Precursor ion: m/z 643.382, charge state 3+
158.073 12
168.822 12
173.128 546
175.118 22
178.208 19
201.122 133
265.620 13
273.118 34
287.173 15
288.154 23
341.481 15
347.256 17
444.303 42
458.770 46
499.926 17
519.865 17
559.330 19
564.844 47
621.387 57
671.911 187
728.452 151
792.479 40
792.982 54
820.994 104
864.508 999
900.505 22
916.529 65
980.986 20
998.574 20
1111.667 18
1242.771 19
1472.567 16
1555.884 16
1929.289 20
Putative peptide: TVSGQLTLLVPFIDRIR
Reliability: 99%
Modifications: none; Formula: C88H150N24O24; Calculated mass: 1927.1255 Da; Share of listed intensity explained: 91%; Organism: Mycolicibacterium smegmatis; Neutral mass: 1927.124 Da
Peaks accounted for: 175.118 y(1), 444.303 y(3), 559.330 y(4), 916.529 y(7), 458.770 y(7)++, 564.844 y(9)++, 621.387 y(10)++, 671.911 y(11)++, 728.452 y(12)++, 792.479 y(13)++, 820.994 y(14)++, 864.508 y(15)++, 201.122 b(2), 288.154 b(3), 998.574 y(8)-NH3, 1111.667 y(9)-NH3, 173.128 a(2), 273.118 int. SGQ, 792.982 y(13)++ isotope

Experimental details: Taxon: Mycolicibacterium smegmatis. Sample details: material: cells; genotype: ApeB-FLAG; treatment: anhydrotetracycline induction; dose: 10 ng/mL anhydrotetracycline; time: stationary phase (24 h); medium: Middlebrook 7H9 with 0.2% glycerol and 0.05% Tween 80; extract: anti-FLAG immunoprecipitation eluate. The peptides result from digestion with trypsin. Spectra were acquired by HCD fragmentation; the instrument was Orbitrap Fusion Lumos.